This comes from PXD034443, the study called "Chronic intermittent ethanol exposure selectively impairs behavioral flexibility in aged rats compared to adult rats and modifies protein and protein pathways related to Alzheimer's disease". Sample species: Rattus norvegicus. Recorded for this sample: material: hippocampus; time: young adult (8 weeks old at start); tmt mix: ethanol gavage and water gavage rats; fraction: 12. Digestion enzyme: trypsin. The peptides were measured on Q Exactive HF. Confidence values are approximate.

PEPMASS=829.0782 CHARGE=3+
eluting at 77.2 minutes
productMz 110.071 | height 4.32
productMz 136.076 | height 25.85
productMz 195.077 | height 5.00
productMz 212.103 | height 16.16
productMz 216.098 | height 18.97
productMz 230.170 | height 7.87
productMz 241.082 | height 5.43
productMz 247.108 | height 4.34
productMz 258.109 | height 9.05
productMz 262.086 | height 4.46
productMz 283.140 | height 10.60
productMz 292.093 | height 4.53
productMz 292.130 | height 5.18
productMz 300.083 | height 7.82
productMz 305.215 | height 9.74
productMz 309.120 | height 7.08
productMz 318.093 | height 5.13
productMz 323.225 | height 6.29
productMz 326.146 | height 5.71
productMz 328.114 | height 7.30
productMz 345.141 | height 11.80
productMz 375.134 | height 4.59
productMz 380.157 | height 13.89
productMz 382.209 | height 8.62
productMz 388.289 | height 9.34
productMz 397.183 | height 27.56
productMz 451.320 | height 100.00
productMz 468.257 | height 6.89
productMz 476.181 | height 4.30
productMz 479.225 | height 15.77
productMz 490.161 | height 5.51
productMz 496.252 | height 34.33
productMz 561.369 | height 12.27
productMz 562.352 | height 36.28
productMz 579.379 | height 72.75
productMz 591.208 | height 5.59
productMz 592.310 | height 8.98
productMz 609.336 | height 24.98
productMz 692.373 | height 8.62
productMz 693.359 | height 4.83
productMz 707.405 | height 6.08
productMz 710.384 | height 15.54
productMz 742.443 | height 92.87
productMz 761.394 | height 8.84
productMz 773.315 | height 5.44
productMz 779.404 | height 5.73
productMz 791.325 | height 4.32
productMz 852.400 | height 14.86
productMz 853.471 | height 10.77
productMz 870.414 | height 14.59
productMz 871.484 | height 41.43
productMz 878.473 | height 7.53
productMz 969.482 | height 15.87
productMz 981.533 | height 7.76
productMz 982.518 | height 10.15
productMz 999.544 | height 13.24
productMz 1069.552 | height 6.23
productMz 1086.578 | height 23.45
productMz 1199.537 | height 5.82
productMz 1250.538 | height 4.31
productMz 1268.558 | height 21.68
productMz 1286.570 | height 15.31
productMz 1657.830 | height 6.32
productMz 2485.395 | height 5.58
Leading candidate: NPNAVLTC(+57.02)VDDSLSQEYQK(+304.21), very high, 99%
PTMs: carbamidomethylation on C8 and a TMTpro tag on K19
Monoisotopic mass: 2484.2127 Da
Mass error: +0.0 ppm
Intensity explained: 89%
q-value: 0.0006
Residues the ladder does not order: N1-P2
Fragment matches: 136.076 = imm. Y, 195.077 = b2-NH3+, 212.103 = b2+, 216.098 = SQ internal, 258.109 = QE internal, 262.086 = TC(+57.02) internal, 283.140 = PNA internal, 292.130 = YQ internal, 300.083 = DDS-H2O internal, 305.215 = whole tag, 309.120 = b3-NH3+, 318.093 = DDS internal, 326.146 = b3+, 345.141 = SQE internal, 375.134 = C(+57.02)VD internal, 380.157 = b4-NH3+, 382.209 = PNAV internal, 397.183 = b4+, 451.320 = y1+, 468.257 = a5+, 476.181 = TC(+57.02)VD internal, 479.225 = b5-NH3+, 490.161 = C(+57.02)VDD internal, 496.252 = b5+, 561.369 = y2-H2O+, 562.352 = y2-NH3+, 579.379 = y2+, 592.310 = b6-NH3+, 609.336 = b6+, 692.373 = b7-H2O+, 693.359 = b7-NH3+, 710.384 = b7+, 742.443 = y3+, 852.400 = b8-H2O+, 853.471 = y4-H2O+, 870.414 = b8+, 871.484 = y4+, 969.482 = b9+, 981.533 = y5-H2O+, 982.518 = y5-NH3+, 999.544 = y5+, 1069.552 = y6-NH3+, 1086.578 = y6+, 1199.537 = b11+, 1268.558 = b12-H2O+, 1286.570 = b12+